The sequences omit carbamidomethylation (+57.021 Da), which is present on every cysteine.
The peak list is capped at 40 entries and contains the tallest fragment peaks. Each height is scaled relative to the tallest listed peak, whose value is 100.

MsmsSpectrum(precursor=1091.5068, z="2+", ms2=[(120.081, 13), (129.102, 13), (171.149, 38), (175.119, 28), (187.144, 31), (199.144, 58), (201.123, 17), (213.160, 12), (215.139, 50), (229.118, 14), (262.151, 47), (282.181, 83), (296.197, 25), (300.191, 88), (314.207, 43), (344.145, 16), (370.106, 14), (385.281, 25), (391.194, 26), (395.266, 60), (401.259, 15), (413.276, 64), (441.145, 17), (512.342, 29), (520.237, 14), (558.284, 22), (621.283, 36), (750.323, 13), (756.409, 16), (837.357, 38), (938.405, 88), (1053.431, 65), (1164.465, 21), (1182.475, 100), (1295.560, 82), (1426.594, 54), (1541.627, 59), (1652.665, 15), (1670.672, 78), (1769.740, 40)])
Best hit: VVTLVEDMLEDTSETEESR [confident, 99%]
Modifications: none | Monoisotopic mass: 2180.9995 Da | Mass error: -0.2 ppm | Bond coverage: 17 of 18 | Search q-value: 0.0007 | Protein: peptidylprolyl isomerase (LOC118269798, A0A2H1W3B0) | Protein positions: 282-300 | Species: Spodoptera frugiperda | Measured neutral mass: 2180.999 Da | Residues whose order the peaks leave open: none
Labelled peaks:
mz,ion
1182.475,y10
300.191,b3
938.405,y8
282.181,b3-H2O
1295.560,y11
1670.672,y14
1053.431,y9
413.276,b4
395.266,b4-H2O
1541.627,y13
199.144,b2
1426.594,y12
215.139,int(TL)
262.151,y2
314.207,int(VTL)
1769.740,y15
837.357,y7
171.149,a2
621.283,y5
187.144,int(TL-CO)
512.342,b5
175.119,y1
391.194,y3
296.197,int(VTL-H2O)
385.281,a4
1164.465,y10-H2O
201.123,int(VT)
344.145,int(VED)
756.409,b7
1652.665,y14-H2O
229.118,int(VE)
520.237,y4
750.323,y6
213.160,int(LV)

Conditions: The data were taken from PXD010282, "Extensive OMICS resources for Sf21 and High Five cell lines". The study covers Spodoptera frugiperda and Trichoplusia ni. Recorded for this sample: strain: Sf21; material: cells; extract: tryptic peptides, high pH reversed-phase prefractionated; method: MaxQuant Andromeda peak list, HCD FTMS. Proteolysis was carried out with trypsin. Peaks come from MaxQuant's processed lists, in which most multiply charged fragments are given as 1+.